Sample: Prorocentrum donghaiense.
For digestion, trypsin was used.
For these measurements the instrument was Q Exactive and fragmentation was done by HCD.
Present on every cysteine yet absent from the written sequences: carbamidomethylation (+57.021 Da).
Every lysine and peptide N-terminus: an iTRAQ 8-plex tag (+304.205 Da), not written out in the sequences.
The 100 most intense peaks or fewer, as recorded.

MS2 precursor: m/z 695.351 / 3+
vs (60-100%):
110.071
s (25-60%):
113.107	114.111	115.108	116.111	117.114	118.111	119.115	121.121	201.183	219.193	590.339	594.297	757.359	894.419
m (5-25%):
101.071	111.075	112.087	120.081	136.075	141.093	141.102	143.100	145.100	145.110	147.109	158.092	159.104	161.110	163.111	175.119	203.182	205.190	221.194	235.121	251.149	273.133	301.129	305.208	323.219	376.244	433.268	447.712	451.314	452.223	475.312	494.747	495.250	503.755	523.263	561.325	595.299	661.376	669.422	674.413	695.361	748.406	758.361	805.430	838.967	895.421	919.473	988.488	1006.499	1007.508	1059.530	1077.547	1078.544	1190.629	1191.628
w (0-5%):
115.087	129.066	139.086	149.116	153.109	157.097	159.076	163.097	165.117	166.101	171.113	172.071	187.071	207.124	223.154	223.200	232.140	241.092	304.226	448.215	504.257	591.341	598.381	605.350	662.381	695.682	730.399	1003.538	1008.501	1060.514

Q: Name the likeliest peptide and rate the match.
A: AVDASGNSALHYAAGYGR
Estimated confidence: very strong

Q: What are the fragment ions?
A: 101.071 (int AG-CO); 110.071 (immonium H); 111.075 (immonium H M+1); 112.087 (immonium R-NH3); 113.107 (reporter ion); 114.111 (reporter ion); 115.108 (reporter ion); 116.111 (reporter ion); 117.114 (reporter ion); 118.111 (reporter ion); 119.115 (reporter ion); 121.121 (reporter ion); 129.066 (int AG); 136.075 (immonium Y); 158.092 (y1-NH3); 159.076 (int AS); 172.071 (int GN); 175.119 (y1); 187.071 (int DA); 223.154 (int LH-CO); 232.140 (y2); 251.149 (int LH); 273.133 (int HY-CO); 301.129 (int HY); 376.244 (b1); 447.712 (y8^2+); 448.215 (y8^2+ M+1); 452.223 (y4); 475.312 (b2); 523.263 (y5); 590.339 (b3); 591.341 (b3 M+1); 594.297 (y6); 595.299 (y6 M+1); 661.376 (b4); 662.381 (b4 M+1); 730.399 (b5-H2O); 748.406 (b5); 757.359 (y7); 758.361 (y7 M+1); 805.430 (b6); 894.419 (y8); 895.421 (y8 M+1); 919.473 (b7); 988.488 (b8-H2O); 1006.499 (b8); 1007.508 (y9); 1059.530 (b9-H2O); 1060.514 (b9-NH3); 1077.547 (b9); 1078.544 (b9 M+1); 1190.629 (b10); 1191.628 (b10 M+1)

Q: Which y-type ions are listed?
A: y1, y2, y4, y5, y6, y7, y8 and y9.